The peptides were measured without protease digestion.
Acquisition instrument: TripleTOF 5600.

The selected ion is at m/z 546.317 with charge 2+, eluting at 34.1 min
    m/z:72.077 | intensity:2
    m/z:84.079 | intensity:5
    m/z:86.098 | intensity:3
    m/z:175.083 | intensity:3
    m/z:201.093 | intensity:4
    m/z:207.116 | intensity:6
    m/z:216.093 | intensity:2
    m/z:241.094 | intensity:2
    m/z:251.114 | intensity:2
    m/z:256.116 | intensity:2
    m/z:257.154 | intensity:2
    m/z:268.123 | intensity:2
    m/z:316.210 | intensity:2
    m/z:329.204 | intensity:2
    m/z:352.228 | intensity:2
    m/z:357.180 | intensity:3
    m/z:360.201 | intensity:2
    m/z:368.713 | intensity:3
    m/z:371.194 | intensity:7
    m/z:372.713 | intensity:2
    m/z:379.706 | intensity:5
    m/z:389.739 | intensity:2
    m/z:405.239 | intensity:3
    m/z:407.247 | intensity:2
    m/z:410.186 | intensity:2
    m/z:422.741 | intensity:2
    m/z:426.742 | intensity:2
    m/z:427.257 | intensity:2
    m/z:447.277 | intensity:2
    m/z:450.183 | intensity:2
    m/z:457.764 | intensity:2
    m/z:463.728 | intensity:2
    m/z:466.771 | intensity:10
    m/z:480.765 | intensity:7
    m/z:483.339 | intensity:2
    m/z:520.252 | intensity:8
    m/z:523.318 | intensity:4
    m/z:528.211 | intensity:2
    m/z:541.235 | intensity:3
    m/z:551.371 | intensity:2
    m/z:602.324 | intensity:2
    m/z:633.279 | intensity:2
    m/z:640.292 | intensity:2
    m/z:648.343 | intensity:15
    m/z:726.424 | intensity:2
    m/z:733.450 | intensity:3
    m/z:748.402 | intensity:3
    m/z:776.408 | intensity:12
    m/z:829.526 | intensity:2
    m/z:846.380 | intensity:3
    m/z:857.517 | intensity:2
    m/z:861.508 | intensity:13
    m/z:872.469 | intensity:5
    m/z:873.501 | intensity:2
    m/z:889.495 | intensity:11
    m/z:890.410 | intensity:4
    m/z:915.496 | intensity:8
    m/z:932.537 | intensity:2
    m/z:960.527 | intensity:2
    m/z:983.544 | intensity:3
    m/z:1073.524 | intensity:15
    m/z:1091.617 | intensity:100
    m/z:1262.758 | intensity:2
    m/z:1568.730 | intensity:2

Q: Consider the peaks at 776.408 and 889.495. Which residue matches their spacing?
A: The distance between the peaks is 113.087, which fits the residue mass of leucine or isoleucine (L/I), 113.084.

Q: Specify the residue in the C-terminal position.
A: Leucine or isoleucine, i.e. L/I.

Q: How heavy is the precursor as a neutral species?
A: 1090.619 Da, i.e. (m/z − 1.00728) × 2.

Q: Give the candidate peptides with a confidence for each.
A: SFREKQLAL [high, 99%]

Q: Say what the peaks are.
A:
86.098,imm. L/I
207.116,a2
379.706,b6-H2O++
427.257,y4-NH3
480.765,b8++
520.252,b4
648.343,b5
776.408,b6
857.517,y7
872.469,b7-NH3
889.495,b7
932.537,a8
960.527,b8
1091.617,parent